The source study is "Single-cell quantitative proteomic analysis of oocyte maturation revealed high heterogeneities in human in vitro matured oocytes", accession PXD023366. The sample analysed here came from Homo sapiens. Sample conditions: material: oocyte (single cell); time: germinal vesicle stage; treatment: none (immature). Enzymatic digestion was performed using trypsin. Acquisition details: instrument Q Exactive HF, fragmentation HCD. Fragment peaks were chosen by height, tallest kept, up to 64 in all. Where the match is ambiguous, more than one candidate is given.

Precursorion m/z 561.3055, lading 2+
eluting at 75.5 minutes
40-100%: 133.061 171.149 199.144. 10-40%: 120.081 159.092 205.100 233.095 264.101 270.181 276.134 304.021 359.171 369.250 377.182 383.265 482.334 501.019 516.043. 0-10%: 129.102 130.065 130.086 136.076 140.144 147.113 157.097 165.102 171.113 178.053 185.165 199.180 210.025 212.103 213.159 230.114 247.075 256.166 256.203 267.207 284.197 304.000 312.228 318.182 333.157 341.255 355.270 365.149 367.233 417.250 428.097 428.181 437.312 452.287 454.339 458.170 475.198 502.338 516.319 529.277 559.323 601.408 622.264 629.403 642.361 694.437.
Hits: {"VVLGIFQTMN": 0.99}
PTMs: none
Chemical formula: C51H84N12O14S
Monoisotopic mass: 1120.5951 Da
Precursor error: +1.2 ppm
Explained intensity: 71%
Bonds covered: 8 of 9
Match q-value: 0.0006
Taxon: Homo sapiens
Measured neutral mass: 1120.596 Da
Fragment annotation: 120.081 -> imm F, 133.061 -> y(1), 171.113 -> int(LG), 171.149 -> a(2), 185.165 -> int(VL-CO), 199.144 -> b(2), 205.100 -> int(TM-CO), 212.103 -> int(QT-H2O), 213.159 -> int(VL), 230.114 -> int(QT), 233.095 -> int(TM), 247.075 -> y(2)-NH3, 264.101 -> y(2), 270.181 -> int(VLG), 276.134 -> int(FQ), 284.197 -> int(LGI), 312.228 -> b(3), 318.182 -> int(GIF), 341.255 -> a(4), 359.171 -> int(FQT-H2O), 365.149 -> y(3), 369.250 -> b(4), 377.182 -> int(FQT), 383.265 -> int(VLGI), 454.339 -> a(5), 475.198 -> y(4)-H2O, 482.334 -> b(5), 601.408 -> a(6), 622.264 -> y(5)-H2O, 629.403 -> b(6)